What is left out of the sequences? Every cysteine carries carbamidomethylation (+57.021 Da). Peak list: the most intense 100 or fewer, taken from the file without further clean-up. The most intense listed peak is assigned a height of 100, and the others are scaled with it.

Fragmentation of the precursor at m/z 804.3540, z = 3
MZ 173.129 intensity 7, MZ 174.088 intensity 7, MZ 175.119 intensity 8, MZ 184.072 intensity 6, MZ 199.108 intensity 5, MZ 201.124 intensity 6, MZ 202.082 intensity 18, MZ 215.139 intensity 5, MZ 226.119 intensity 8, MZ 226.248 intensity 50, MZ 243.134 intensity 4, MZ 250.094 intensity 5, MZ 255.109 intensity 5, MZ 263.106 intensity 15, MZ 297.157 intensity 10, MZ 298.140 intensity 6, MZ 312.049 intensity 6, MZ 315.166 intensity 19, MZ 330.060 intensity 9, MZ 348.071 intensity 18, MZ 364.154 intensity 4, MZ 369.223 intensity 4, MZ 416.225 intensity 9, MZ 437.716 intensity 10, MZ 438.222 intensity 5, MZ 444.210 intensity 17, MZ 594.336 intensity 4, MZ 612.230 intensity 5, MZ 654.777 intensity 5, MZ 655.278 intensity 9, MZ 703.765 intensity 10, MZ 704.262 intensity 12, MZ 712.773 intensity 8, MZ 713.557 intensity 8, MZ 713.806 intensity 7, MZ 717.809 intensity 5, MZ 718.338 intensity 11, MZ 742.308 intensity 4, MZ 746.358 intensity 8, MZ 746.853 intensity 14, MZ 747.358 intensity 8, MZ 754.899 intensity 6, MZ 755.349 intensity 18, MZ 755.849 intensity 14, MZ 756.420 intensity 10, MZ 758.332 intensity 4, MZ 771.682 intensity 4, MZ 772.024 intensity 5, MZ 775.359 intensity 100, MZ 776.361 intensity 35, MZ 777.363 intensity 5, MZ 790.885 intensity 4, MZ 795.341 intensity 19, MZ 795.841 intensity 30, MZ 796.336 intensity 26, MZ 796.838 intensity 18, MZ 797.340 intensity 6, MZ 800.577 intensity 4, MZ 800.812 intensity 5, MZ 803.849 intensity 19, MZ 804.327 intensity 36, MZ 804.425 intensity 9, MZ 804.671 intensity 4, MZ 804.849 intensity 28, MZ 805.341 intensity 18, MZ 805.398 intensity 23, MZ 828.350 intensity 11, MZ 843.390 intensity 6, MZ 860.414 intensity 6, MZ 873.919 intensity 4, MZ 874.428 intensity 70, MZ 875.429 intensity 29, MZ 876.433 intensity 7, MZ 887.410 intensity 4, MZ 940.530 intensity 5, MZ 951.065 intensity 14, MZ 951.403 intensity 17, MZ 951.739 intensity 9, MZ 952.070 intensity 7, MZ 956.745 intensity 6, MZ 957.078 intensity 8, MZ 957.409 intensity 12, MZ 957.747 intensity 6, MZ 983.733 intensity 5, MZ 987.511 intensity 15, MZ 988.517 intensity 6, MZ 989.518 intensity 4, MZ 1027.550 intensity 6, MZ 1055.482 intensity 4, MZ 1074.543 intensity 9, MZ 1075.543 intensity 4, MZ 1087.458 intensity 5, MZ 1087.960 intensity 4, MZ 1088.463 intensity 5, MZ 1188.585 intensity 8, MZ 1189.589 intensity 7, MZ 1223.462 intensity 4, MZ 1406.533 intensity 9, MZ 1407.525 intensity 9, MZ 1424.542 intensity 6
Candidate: NSLESGNGS[Phospho]PEANSLVGNDENVK, probability 98%
Modified residues: phosphorylation on S9 | Error: +4.8 ppm | Bond coverage: 9 of 22 | Precursor neutral mass: 2410.040 Da
Matched peaks: 173.13 is int SL-CO, 174.09 is a2, 184.07 is b2-H2O, 201.12 is int SL, 202.08 is b2, 215.14 is int LE-CO, 243.13 is int LE, 297.16 is b3-H2O, 298.14 is b3-NH3, 315.17 is b3, 437.72 is y8++, 438.22 is y8++ 13C, 444.21 is b4, 718.34 is y6, 742.31 is b8-NH3, 758.33 is y7-NH3, 775.36 is y7, 776.36 is y7 13C, 777.36 is y7 13C2, 828.35 is b9-H3PO4, 874.43 is y8, 875.43 is y8 13C, 876.43 is y8 13C2, 987.51 is y9, 988.52 is y9 13C, 989.52 is y9 13C2, 1074.54 is y10, 1075.54 is y10 13C, 1188.59 is y11, 1189.59 is y11 13C, 1223.46 is b12, 1406.53 is b14-H2O, 1407.53 is b14-H2O 13C, 1424.54 is b14

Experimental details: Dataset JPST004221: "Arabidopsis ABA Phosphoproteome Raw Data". Origin (species): Arabidopsis thaliana. Conditions of this sample: strain: Col-0; genotype: wild type; material: shoot; treatment: abscisic acid (ABA); dose: 50 µM; time: 90 min; extract: phosphopeptide enrichment (HAMMOC). The protein sample was treated with trypsin for digestion. How were the spectra acquired? On Q Exactive, using HCD.